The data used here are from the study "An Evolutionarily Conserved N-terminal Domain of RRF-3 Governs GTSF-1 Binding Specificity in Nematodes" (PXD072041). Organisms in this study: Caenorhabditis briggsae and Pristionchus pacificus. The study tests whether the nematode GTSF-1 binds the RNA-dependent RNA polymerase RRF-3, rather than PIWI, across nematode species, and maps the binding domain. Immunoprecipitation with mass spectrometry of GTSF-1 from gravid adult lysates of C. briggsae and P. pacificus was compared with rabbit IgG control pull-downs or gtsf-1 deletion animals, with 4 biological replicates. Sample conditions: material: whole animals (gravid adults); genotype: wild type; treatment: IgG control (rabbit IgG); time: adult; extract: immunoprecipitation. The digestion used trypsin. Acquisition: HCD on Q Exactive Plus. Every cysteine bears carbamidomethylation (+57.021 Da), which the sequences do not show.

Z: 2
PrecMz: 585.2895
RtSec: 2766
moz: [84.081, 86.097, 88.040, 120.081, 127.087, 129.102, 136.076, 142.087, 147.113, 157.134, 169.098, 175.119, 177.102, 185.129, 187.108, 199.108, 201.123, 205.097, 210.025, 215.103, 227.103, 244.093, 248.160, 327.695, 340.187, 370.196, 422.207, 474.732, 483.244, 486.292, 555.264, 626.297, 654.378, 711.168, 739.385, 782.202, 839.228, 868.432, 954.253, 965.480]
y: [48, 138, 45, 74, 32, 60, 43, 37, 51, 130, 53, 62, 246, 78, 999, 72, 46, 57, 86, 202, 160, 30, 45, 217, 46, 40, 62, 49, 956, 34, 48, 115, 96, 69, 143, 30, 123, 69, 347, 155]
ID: GFPELANHER
Assignment confidence: 99%
Not ruled out: none in contention
Modified residues: none
Molecular formula: C51H76N16O16
Explained intensity: 41%
Protein match: NADH dehydrogenase [ubiquinone] 1 beta subcomplex subunit 3 (WBGene00305196, A0A8R1V644)
Taxon: Pristionchus pacificus
Labelled peaks:
483.24  y8++
177.10  a2+
965.48  y8+
739.39  y6+
86.10  imm(L/I)
626.30  y5+
120.08  imm(F)
868.43  y7+
175.12  y1+
205.10  b2+
474.73  y8-NH3++
555.26  y4+
340.19  int. PEL
370.20  y6++